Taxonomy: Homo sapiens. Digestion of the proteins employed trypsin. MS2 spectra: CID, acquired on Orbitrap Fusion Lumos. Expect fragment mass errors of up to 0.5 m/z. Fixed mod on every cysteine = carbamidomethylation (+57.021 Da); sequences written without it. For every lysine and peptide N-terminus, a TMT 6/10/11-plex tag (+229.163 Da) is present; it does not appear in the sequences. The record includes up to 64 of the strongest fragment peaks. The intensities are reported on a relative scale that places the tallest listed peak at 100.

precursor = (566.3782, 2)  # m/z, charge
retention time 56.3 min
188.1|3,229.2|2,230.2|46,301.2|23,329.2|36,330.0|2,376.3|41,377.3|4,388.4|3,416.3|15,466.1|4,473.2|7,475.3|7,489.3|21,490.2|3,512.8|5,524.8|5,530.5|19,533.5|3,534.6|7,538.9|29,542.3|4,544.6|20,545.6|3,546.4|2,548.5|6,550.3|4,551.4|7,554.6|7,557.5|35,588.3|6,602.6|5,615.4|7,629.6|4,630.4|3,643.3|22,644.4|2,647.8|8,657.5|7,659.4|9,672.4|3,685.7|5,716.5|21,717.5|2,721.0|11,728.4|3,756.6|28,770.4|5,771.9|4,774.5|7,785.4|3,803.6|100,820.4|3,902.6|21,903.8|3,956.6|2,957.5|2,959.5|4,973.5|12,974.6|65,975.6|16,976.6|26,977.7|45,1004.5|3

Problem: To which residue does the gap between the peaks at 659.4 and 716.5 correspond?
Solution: A gap of 57.1 fits glycine (G), residue mass 57.0.

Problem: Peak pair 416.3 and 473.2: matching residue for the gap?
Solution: The residue matching the gap of 56.9 is glycine (G), residue mass 57.0.

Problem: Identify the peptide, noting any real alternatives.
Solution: VSGGIIK (99%)

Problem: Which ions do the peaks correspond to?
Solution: 301.2 (a1) | 329.2 (b1) | 376.3 (y1) | 377.3 (y1 isotope) | 388.4 (a2) | 416.3 (b2) | 473.2 (b3) | 489.3 (y2) | 490.2 (y2 isotope) | 557.5 (prec-H2O++) | 602.6 (y3) | 615.4 (a5) | 643.3 (b5) | 644.4 (b5 isotope) | 659.4 (y4) | 716.5 (y5) | 717.5 (y5 isotope) | 756.6 (b6) | 785.4 (y6-H2O) | 803.6 (y6)

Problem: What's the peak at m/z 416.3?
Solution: The peak at m/z 416.3 is the ion b2, which here means the first 2 residues (VS), charge 1+.

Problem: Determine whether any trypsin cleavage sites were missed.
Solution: Zero.

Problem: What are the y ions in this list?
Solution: y1, y2, y3, y4, y5 and y6.